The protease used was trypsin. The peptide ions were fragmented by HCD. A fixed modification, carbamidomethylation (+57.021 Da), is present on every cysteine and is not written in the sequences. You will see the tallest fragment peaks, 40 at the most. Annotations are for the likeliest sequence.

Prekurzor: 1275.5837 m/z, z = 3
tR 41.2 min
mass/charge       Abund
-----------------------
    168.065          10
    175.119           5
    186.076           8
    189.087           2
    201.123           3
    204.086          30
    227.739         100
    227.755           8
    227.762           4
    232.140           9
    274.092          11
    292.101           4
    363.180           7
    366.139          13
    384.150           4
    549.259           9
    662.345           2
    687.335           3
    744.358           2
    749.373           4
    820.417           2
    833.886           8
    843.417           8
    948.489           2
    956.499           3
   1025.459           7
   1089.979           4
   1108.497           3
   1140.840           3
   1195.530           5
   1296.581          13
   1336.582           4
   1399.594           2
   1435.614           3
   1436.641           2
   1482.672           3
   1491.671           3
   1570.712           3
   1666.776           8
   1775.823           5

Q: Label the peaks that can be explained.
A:
175.119 → y1 +R
232.140 → y2 +G
363.180 → y3 +M
549.259 → y4 +W
662.345 → y5 +L
749.373 → y6 +S
820.417 → y7 +A
1108.497 → y9 +CQ
1195.530 → y10 +S
1296.581 → y11 +T
1482.672 → y13 +SV
1666.776 → y15 +PS
833.886 → y15²⁺
1025.459 → y19²⁺
1089.979 → y20²⁺ +E
1399.594 → y26²⁺
1491.671 → y28²⁺ +LA
687.335 → b7
744.358 → b8 +G
843.417 → b9 +V
956.499 → b10 +L
1775.823 → b18
201.123 → a2
384.150 → PDGN internal

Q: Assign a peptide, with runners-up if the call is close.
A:
1) DITSQAAGVLAQSSTSEEPDGNPSSVTSCQASLWMGR (99%)

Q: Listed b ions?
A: b7, b8, b9, b10 and b18.

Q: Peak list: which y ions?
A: y1, y2, y3, y4, y5, y6, y7, y9, y10, y11, y13, y15, y19, y20, y26 and y28.

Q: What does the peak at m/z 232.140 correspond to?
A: The m/z 232.140 peak is y2, meaning the last 2 residues (GR), charge 1+.

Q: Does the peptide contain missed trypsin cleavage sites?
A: Count: 0.